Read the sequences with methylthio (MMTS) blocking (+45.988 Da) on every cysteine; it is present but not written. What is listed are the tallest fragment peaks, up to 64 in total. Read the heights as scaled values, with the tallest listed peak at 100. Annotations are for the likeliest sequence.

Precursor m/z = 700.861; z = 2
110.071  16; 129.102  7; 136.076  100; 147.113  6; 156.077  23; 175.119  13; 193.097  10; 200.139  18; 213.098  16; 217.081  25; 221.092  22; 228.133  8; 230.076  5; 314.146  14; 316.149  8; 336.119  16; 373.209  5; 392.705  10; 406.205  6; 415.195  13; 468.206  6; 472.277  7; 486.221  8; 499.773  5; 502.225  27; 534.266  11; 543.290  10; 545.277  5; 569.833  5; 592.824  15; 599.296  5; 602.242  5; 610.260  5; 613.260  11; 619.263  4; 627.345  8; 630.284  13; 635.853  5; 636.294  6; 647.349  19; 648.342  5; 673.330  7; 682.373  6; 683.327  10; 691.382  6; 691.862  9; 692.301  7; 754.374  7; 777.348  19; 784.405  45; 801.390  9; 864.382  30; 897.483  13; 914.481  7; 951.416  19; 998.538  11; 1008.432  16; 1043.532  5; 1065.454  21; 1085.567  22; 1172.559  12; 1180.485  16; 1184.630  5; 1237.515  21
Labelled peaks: [(110.071, "Imm-H"), (175.119, "y1"), (217.081, "b2"), (316.149, "b3"), (392.705, "y7²⁺"), (406.205, "y4"), (486.221, "b5-H2O"), (499.773, "y9²⁺"), (534.266, "y5"), (543.290, "y10²⁺"), (592.824, "y11²⁺"), (599.296, "b6-H2O"), (647.349, "y6"), (648.342, "y12-H2O²⁺"), (691.862, "precursor-H2O²⁺"), (754.374, "b7"), (784.405, "y7"), (897.483, "y8"), (998.538, "y9"), (1085.567, "y10"), (1184.630, "y11")]
Possible identities: {"SEVSTIHLQSSGR": 0.99}
Modified residues: none; Elemental formula: C57H97N19O22; Monoisotopic mass: 1399.7056 Da; Matched intensity: 32%; Cleavages seen: 9 of 12; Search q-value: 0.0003; Observed mass: 1399.707 Da

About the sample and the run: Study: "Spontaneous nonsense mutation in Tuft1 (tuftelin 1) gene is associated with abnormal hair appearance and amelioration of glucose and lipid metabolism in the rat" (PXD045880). Taxonomy: Rattus norvegicus. Experimental condition: strain: BXH6 recombinant inbred; material: liver; genotype: Tuft1 nonsense mutant. The proteins had been digested by trypsin. MS instrument: Orbitrap Exploris 480 | fragmentation: HCD.